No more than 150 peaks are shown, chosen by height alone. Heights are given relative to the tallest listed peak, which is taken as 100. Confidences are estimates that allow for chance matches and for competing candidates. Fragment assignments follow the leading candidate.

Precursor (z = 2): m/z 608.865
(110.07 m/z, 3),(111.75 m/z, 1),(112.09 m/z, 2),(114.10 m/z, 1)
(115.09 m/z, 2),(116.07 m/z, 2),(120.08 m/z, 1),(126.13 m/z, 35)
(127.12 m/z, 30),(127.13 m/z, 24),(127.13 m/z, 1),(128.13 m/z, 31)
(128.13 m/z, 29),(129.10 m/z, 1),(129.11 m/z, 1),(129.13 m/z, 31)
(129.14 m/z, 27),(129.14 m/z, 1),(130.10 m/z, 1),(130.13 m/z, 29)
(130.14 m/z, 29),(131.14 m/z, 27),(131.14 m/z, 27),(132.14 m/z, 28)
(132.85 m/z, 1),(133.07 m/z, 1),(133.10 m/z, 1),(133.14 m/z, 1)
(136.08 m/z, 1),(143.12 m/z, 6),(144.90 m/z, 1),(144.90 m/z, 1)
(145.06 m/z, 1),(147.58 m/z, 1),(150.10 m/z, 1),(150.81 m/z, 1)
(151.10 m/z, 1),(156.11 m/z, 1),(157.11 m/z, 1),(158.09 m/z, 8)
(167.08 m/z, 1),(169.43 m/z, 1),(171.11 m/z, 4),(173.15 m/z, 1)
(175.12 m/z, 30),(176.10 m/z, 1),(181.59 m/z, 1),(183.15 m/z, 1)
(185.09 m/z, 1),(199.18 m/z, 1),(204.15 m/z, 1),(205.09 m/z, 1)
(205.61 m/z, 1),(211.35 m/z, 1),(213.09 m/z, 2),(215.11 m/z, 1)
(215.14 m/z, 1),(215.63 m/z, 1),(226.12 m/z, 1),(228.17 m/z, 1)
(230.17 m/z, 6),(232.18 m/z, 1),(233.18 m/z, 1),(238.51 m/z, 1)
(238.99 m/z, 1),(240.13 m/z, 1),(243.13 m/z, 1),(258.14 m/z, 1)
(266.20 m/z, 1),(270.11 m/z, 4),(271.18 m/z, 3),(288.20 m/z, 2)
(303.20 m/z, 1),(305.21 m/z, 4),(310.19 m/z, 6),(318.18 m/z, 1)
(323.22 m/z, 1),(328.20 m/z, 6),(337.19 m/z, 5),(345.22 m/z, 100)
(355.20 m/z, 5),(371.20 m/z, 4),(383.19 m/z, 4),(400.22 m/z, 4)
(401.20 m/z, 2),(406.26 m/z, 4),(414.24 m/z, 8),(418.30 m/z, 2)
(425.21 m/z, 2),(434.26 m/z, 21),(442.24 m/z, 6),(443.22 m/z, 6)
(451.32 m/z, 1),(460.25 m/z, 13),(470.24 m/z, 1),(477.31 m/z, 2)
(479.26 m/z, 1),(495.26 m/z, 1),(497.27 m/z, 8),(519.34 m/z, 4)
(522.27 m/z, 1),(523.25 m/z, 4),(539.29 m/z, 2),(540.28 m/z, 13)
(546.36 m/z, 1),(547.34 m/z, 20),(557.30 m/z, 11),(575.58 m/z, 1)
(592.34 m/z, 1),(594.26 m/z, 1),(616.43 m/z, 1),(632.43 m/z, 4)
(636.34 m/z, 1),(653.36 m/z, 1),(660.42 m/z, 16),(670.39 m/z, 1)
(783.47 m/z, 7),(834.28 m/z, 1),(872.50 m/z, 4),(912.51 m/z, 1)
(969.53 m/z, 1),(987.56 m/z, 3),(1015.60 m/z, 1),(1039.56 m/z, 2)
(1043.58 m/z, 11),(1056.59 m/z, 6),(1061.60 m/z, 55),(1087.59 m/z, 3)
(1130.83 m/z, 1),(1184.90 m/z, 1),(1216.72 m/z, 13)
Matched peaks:
345.22  y3
126.13  reporter ion
129.13  reporter ion
128.13  reporter ion
127.12  reporter ion
175.12  y1
130.13  reporter ion
128.13  reporter ion
130.14  reporter ion
132.14  reporter ion
131.14  reporter ion
131.14  reporter ion
129.14  reporter ion
127.13  reporter ion
434.26  b1
547.34  b2
660.42  b3
1216.72  precursor
460.25  y4
540.28  y5-NH3
557.30  y5
158.09  y1-NH3
783.47  y7
328.20  y3-NH3
442.24  y4-H2O
143.12  int GL-CO
443.22  y4-NH3
270.11  int PN(deam)G
406.26  a1
632.43  a3
171.11  int GL
519.34  a2
872.50  b5
305.21  whole tag
383.19  int LPN(deam)G
271.18  y2-NH3
112.09  immonium R-NH3
213.09  int PN(deam)
288.20  y2
157.11  y1-H2O
129.14  reporter ion
670.39  y6
653.36  y6-NH3
127.13  reporter ion
185.09  int PN(deam)-CO
133.14  reporter ion
129.11  immonium R
Proposed peptide: (tmtpro)-ELLPN(deam)GLR, probability 99%
Chemical formula: C48[13C]7H94N12[15N]2O16 | Backbone bonds with an ion: 7 of 7 | Protein: Importin-9 (Ipo9, Q91YE6) | Location: 111-118

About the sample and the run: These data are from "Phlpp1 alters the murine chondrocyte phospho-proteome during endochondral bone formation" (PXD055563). Organism(s): Mus musculus. Sample details: material: chondrocytes; extract: total protein (unenriched); fraction: 11. The enzyme used for digestion was trypsin. Run on Orbitrap Fusion Lumos.